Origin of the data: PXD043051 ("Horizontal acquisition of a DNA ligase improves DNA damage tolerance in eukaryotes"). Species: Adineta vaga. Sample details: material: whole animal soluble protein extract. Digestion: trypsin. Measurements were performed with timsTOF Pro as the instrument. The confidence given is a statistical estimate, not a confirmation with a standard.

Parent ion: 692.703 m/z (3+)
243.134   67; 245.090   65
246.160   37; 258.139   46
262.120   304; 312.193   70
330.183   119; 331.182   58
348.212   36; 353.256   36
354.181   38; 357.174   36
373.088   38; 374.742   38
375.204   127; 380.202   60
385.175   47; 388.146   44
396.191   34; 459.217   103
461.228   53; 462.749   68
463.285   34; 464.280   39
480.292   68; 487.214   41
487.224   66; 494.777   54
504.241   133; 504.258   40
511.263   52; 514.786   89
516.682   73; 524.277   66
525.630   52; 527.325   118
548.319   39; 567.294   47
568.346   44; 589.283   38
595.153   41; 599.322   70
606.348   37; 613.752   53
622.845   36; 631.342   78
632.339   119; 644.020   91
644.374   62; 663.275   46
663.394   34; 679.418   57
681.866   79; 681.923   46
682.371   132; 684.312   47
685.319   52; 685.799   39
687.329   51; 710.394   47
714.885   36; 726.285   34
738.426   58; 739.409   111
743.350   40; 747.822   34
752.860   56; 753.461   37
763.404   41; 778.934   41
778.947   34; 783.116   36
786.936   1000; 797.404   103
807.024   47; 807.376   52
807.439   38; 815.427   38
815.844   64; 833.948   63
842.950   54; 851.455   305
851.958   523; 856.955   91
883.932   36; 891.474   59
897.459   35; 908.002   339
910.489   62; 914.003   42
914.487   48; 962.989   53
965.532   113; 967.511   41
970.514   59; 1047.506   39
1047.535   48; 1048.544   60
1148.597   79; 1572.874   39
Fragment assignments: no assignments
Best hit: none found
Observed mass: 2075.087 Da